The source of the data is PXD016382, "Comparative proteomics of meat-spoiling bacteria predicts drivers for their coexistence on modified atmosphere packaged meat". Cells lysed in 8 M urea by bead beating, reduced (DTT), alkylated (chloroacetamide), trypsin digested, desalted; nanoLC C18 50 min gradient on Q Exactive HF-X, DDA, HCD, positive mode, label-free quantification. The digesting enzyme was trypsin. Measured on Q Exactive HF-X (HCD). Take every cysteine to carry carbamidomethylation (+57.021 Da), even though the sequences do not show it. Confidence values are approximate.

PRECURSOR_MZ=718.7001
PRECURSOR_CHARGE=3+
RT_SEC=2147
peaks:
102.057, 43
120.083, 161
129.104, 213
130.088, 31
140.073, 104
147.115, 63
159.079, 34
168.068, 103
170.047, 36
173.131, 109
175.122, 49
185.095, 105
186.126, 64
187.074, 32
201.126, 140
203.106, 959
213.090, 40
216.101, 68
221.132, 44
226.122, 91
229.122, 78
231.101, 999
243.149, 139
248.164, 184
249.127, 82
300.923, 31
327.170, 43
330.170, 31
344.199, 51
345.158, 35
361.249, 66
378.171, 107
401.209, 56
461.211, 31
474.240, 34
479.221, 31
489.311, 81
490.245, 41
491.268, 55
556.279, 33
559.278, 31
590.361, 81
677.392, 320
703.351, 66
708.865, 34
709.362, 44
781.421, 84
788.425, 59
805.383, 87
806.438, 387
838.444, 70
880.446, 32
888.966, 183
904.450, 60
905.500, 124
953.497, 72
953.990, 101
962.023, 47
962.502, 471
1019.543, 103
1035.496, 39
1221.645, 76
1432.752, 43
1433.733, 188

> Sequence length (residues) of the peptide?
20 residues in total.

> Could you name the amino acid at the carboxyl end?
K, that is, lysine.

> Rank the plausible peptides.
TEFTNKPN[+0.9840]TTNVESTGAITK (confidence 0.95)

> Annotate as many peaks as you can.
147.115 is y1 | 248.164 is y2 | 361.249 is y3 | 489.311 is y5 | 590.361 is y6 | 677.392 is y7 | 806.438 is y8 | 905.500 is y9 | 1019.543 is y10 | 1221.645 is y12 | 1433.733 is y14 | 781.421 is y15^2+ | 838.444 is y16^2+ | 888.966 is y17^2+ | 962.502 is y18^2+ | 231.101 is b2 | 378.171 is b3 | 479.221 is b4 | 129.104 is y1-H2O | 130.088 is y1-NH3 | 788.425 is y8-H2O | 880.446 is y17-NH3^2+ | 953.497 is y18-H2O^2+ | 953.990 is y18-NH3^2+ | 213.090 is b2-H2O | 461.211 is b4-H2O | 703.351 is b6-H2O | 203.106 is a2 | 159.079 is internal-TG | 201.126 is internal-VE-CO | 216.101 is internal-TN | 221.132 is internal-FT-CO | 229.122 is internal-VE | 243.149 is internal-NK | 249.127 is internal-FT | 344.199 is internal-TNK | 491.268 is internal-FTNK | 102.057 is E immonium | 120.083 is F immonium